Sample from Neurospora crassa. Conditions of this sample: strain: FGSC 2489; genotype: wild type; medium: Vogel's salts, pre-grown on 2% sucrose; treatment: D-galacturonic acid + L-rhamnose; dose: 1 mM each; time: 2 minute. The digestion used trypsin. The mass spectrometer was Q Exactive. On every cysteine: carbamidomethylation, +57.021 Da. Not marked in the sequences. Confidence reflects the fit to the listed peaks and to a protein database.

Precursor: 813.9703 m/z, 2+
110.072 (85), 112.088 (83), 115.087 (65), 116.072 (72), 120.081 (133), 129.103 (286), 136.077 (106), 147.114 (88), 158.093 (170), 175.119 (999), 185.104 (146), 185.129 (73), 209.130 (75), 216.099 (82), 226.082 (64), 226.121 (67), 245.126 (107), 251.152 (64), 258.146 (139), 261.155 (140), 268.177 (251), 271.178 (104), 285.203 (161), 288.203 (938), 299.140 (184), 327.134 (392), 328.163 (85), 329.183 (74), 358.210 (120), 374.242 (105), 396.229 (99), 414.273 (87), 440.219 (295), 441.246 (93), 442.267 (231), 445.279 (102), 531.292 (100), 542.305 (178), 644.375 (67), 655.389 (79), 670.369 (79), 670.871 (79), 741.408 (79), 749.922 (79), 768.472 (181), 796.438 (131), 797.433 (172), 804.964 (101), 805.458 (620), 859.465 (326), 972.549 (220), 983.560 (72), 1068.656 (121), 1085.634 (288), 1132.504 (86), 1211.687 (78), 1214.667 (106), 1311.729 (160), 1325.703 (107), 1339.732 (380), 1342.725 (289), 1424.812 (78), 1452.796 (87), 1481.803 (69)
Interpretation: KRQELISQLNEIR
Match probability: 99%
Mods: none
Error: +2.9 ppm
Backbone bonds with an ion: 10 of 12
From protein: Nuclear segregation protein (NCU05304, Q7S8Z6)
Fragment assignments:
ion	m/z
y1+	175.119
y2+	288.203
y4+	531.292
y5+	644.375
y7+	859.465
y8+	972.549
y9+	1085.634
y10+	1214.667
y11+	1342.725
y12++	749.922
b2+	285.203
b4+	542.305
b5+	655.389
b6+	768.472
b8+	983.560
b11+	1339.732
b11++	670.369
y1-NH3+	158.093
y2-NH3+	271.178
y11-NH3+	1325.703
y12-NH3+	1481.803
y12-NH3++	741.408
b2-NH3+	268.177
precursor-H2O++	804.964
precursor-NH3++	805.458
int. SQ	216.099
int. ISQ	329.183
int. LISQ	442.267
R-NH3 immonium	112.088
b11++ iso1	670.871